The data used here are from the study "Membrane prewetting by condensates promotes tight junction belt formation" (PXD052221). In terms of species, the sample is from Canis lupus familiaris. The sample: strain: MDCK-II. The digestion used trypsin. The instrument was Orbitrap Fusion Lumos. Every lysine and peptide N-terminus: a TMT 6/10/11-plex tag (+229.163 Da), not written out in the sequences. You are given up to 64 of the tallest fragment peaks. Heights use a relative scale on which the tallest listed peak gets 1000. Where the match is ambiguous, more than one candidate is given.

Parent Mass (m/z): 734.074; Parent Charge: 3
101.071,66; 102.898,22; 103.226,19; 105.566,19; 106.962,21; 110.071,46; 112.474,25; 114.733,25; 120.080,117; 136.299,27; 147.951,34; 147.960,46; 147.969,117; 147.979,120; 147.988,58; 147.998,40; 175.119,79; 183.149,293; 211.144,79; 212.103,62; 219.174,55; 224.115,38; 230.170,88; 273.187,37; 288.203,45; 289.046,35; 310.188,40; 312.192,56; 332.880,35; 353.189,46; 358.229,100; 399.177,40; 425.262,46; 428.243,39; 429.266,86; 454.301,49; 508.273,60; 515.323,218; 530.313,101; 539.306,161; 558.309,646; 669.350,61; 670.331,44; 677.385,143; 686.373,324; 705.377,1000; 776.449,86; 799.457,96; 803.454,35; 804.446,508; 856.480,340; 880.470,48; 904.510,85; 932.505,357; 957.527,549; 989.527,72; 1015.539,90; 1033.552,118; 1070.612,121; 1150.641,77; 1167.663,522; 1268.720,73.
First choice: QAEFVQTPITGIFGGHIR - secure
Mods: only the fixed ones
Matched intensity: 82%
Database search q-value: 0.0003
Neutral mass: 2199.200 Da
Residues whose order the peaks leave open: none
Annotation: imm Q (101.071), imm H (110.071), imm F (120.080), y(1)+ (175.119), internal PI-CO (183.149), internal PI (211.144), cleaved tag (230.170), y(2)+ (288.203), internal TPI (312.192), b(1)+ (358.229), internal FGGH (399.177), y(3)+ (425.262), b(2)+ (429.266), a(3)+ (530.313), y(5)+ (539.306), b(3)+ (558.309), y(6)-NH3+ (669.350), a(4)+ (677.385), y(6)+ (686.373), b(4)+ (705.377), a(5)+ (776.449), y(7)+ (799.457), b(5)+ (804.446), y(8)+ (856.480), a(6)+ (904.510), b(6)+ (932.505), y(9)+ (957.527), b(7)-H2O+ (1015.539), b(7)+ (1033.552), y(10)+ (1070.612), y(11)-NH3+ (1150.641), y(11)+ (1167.663), y(12)+ (1268.720)